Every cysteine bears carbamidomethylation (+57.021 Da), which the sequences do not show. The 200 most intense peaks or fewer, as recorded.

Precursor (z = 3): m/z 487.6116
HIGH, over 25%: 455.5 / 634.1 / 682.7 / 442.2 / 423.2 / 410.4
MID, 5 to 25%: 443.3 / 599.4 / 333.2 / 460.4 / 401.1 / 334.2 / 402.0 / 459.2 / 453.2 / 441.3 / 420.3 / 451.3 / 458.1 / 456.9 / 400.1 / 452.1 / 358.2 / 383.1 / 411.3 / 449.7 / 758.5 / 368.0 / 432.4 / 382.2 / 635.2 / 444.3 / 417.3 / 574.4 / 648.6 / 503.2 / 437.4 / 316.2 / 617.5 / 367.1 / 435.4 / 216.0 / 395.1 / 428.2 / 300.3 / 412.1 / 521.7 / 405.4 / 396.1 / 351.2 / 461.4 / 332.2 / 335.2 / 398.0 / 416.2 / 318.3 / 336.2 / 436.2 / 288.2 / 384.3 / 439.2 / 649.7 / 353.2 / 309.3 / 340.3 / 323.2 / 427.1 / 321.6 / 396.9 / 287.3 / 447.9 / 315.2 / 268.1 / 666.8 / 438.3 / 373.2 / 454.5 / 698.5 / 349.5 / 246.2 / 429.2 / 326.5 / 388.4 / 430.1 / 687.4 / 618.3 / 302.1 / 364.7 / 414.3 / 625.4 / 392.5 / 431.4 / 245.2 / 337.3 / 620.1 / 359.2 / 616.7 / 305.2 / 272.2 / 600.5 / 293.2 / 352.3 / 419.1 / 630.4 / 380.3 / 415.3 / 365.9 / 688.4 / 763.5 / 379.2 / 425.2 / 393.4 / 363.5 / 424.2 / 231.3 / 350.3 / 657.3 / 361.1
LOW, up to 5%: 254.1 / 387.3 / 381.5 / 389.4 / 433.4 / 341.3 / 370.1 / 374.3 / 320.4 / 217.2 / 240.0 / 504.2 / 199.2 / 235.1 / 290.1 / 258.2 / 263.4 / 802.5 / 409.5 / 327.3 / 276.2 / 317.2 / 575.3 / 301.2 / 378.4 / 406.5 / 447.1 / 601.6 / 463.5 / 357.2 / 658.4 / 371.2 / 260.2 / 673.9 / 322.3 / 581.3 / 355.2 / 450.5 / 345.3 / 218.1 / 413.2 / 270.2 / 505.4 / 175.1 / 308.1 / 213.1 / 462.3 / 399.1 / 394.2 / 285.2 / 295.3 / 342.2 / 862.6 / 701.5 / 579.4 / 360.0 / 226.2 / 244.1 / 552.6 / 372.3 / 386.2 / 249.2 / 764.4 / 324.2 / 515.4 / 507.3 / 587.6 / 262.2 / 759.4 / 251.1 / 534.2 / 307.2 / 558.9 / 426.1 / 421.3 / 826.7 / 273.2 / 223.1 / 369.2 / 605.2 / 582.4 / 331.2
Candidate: PPPQSQQVLKPNK
Conf.: 99%
Other contenders: none
Mods: none
Explained intensity: 18%
From protein: Cell division cycle protein (TCDM_03233, V5B4G8)
Position in protein: 66-78
Residues the ladder does not order: P3-Q4, L9-K10, P11-K13
What each peak is:
358.2  y3
382.2  b7 2+
420.3  b4
421.3  b4 M+1
455.5  y12 3+
507.3  b5
521.7  y9 2+
599.4  y5
600.5  y5 M+1
634.1  y11 2+
682.7  y12 2+
698.5  y6
763.5  b7

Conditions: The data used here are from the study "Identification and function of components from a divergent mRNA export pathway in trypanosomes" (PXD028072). Source species: Trypanosoma cruzi Dm28c. Experimental condition: strain: Dm28c; genotype: wild type. Protein digestion was performed with trypsin. Instrument = LTQ Orbitrap XL ETD. Fragments were measured at unit resolution, so match them within 0.5 m/z.